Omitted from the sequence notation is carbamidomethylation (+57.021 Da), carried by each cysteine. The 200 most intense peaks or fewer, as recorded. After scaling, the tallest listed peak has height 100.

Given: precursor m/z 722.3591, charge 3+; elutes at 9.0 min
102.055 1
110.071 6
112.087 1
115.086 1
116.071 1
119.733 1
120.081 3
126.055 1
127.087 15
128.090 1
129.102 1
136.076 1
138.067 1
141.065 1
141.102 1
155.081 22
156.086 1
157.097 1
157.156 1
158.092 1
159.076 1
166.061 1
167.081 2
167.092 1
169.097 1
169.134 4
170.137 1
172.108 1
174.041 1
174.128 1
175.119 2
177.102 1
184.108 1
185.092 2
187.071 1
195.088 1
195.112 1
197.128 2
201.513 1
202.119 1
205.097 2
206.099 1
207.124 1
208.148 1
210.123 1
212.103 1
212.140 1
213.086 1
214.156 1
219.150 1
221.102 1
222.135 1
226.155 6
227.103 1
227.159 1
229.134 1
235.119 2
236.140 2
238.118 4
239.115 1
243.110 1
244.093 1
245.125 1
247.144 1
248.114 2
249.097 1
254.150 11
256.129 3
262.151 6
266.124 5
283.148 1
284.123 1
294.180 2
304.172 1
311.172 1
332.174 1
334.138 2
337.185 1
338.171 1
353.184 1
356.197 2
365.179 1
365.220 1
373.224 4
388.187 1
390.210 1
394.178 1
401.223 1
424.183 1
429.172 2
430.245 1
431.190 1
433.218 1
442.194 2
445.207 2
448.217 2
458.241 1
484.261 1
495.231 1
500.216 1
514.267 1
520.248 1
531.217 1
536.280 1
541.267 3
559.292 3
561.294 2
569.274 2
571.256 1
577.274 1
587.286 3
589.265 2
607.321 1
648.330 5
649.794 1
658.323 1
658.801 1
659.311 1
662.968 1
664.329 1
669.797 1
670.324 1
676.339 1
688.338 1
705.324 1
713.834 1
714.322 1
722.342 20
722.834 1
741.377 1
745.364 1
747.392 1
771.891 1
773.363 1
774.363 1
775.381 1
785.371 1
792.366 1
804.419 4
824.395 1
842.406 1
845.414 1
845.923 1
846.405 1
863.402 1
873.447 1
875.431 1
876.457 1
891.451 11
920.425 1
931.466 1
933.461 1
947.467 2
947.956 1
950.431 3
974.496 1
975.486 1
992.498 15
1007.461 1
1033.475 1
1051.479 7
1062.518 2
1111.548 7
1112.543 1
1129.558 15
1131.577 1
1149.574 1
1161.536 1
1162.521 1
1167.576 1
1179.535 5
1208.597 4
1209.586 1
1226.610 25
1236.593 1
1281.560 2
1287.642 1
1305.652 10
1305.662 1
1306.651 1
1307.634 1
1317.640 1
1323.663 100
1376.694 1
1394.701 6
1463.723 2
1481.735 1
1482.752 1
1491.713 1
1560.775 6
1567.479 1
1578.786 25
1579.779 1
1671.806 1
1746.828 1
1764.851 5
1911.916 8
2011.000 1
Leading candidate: GPVFGEPSAPPHTSGVSLGESR, 0.99
Calculated mass: 2164.0549 Da
Precursor mass error: +0.3 ppm
Intensity explained: 77%
Bonds covered: 19 of 21
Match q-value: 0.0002
Precursor neutral mass: 2164.055 Da
Residues whose order the peaks leave open: G1-P2, G19-E20
Identified fragments:
y1: 175.119
y2: 262.151
y4: 448.217
y5: 561.294
y6: 648.330
y7: 747.392
y8: 804.419
y9: 891.451
y10: 992.498
y11: 1129.558
y12: 1226.610
y13: 1323.663
y14: 1394.701
y15: 1481.735
y15(2+): 741.377
y16: 1578.786
y18: 1764.851
y19: 1911.916
y20: 2011.000
b2: 155.081
b3: 254.150
b4: 401.223
b5: 458.241
b6: 587.286
b9: 842.406
y1-NH3: 158.092
y2-NH3: 245.125
y4-NH3: 431.190
y9-H2O: 873.447
y10-H2O: 974.496
y11-H2O: 1111.548
y12-H2O: 1208.597
y13-H2O: 1305.652
y14-H2O: 1376.694
y15-H2O: 1463.723
y16-H2O: 1560.775
y17-H2O(2+): 845.414
y18-H2O: 1746.828
y19-NH3(2+): 947.956
b3-H2O: 236.140
b6-H2O: 569.274
b9-H2O: 824.395
a2: 127.087
a3: 226.155
a4: 373.224
a5: 430.245
int(GV-CO): 129.102
int(SA-H2O): 141.065
int(AP-CO): 141.102
int(GV): 157.097
int(SA): 159.076
int(PS-H2O): 167.081
int(AP): 169.097
int(PV-CO): 169.134
int(FG-CO): 177.102
int(PS): 185.092
int(GE): 187.071
int(PP): 195.112
int(PV): 197.128
int(FG): 205.097
int(PH-CO): 207.124
int(VF-CO): 219.150
int(HT-H2O): 221.102
int(EP): 227.103
int(PH): 235.119
int(PSA-H2O): 238.118
int(HT): 239.115
int(VF): 247.144
int(PSA): 256.129
int(GEP): 284.123
int(PPH): 332.174
int(FGE): 334.138
int(PSAP): 353.184
int(PPHT): 433.218
int(PPHTS): 520.248
int(PPHTSG): 577.274
imm. E: 102.055
imm. H: 110.071
imm. R-NH3: 112.087
imm. F: 120.081
a2 isotope: 128.090
b2 isotope: 156.086
int(PV-CO) isotope: 170.137
int(FG) isotope: 206.099
a3 isotope: 227.159
y17-H2O(2+) isotope: 845.923
y11-H2O isotope: 1112.543
y13-H2O isotope: 1306.651
y16 isotope: 1579.779

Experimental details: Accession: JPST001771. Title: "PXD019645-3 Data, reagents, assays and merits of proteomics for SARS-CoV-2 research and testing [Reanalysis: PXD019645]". Recorded for this sample: material: cells. The enzyme used for digestion was trypsin. The spectra were recorded on Orbitrap Fusion Lumos.